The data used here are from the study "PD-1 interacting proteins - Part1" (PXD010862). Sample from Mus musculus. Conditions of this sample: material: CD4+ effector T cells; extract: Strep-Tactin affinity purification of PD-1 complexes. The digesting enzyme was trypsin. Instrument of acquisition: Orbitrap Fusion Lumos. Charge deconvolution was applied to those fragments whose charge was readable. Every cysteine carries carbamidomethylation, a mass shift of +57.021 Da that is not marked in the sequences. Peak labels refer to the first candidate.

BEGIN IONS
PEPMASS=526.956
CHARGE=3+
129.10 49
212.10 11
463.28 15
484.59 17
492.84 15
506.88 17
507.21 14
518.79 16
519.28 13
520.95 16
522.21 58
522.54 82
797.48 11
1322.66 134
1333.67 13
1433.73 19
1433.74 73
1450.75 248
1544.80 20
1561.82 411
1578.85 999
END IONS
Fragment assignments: [(1322.66, "y11"), (1450.75, "y12"), (129.10, "b2²⁺"), (797.48, "b7"), (463.28, "b8²⁺"), (1333.67, "b11"), (1433.73, "y12-NH3"), (520.95, "precursor-H2O³⁺"), (1578.85, "precursor")]
Call: KKVEAQLQELQVK and a calcium ion in place of two protons (+37.947 Da), position not fixed by the fragments (confidence 40%)